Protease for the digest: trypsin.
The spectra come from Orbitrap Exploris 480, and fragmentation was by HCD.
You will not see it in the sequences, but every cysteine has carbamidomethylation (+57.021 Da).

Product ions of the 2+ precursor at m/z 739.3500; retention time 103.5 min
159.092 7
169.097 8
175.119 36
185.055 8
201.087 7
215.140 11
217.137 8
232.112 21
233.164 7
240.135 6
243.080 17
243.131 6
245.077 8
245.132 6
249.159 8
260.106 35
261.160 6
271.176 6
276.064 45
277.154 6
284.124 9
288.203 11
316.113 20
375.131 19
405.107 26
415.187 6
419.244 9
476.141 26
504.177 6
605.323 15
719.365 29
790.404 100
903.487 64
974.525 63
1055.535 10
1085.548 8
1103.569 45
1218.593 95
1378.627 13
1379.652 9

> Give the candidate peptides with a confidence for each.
{"VCDEAIANWMLR": 0.99}

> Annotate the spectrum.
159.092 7 immonium W
169.097 8 ?
175.119 36 y1
185.055 8 ?
201.087 7 internal-EA
215.140 11 ?
217.137 8 internal-ML-CO
232.112 21 a2
233.164 7 ?
240.135 6 ?
243.080 17 ?
243.131 6 ?
245.077 8 internal-DE
245.132 6 internal-ML
249.159 8 ?
260.106 35 b2
261.160 6 ?
271.176 6 y2-NH3
276.064 45 internal-CD
277.154 6 ?
284.124 9 ?
288.203 11 y2
316.113 20 internal-DEA
375.131 19 b3
405.107 26 internal-CDE
415.187 6 ?
419.244 9 y3
476.141 26 internal-CDEA
504.177 6 b4
605.323 15 y4
719.365 29 y5
790.404 100 y6
903.487 64 y7
974.525 63 y8
1055.535 10 ?
1085.548 8 y9-H2O
1103.569 45 y9
1218.593 95 y10
1378.627 13 y11
1379.652 9 ?

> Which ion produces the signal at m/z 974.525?
m/z 974.525 is y8: the last 8 residues (AIANWMLR), charge 1+.

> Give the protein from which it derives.
Uncharacterized protein (Rmet_2240, Q1LL57), residues 108 to 119.